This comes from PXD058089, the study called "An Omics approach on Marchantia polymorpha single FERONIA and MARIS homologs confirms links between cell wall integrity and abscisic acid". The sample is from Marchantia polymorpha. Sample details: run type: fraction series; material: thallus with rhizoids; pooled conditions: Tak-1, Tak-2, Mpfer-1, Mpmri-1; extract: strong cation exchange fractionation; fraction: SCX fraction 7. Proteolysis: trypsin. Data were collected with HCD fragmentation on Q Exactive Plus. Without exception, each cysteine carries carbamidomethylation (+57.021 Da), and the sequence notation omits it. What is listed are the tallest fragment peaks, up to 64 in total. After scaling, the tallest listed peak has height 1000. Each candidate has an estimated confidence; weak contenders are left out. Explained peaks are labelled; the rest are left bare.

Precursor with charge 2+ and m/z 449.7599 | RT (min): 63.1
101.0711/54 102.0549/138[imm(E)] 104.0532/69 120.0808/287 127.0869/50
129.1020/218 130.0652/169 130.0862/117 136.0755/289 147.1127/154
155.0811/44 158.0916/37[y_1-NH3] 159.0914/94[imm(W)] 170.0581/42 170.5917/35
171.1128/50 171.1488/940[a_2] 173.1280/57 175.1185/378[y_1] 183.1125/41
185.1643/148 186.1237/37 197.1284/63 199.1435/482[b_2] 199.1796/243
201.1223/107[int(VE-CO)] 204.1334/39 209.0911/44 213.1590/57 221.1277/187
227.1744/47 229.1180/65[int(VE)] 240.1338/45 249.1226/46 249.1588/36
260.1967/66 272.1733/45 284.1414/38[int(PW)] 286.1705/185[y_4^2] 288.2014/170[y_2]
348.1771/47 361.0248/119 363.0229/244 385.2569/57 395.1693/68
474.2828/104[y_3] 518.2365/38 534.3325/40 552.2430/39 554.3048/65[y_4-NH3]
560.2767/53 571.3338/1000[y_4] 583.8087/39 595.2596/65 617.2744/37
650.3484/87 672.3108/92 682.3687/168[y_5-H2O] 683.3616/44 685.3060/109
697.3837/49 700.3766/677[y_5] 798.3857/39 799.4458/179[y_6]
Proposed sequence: VVEPWLR, probability 99%
Share of listed intensity explained: 54%; Bond coverage: 6 of 6; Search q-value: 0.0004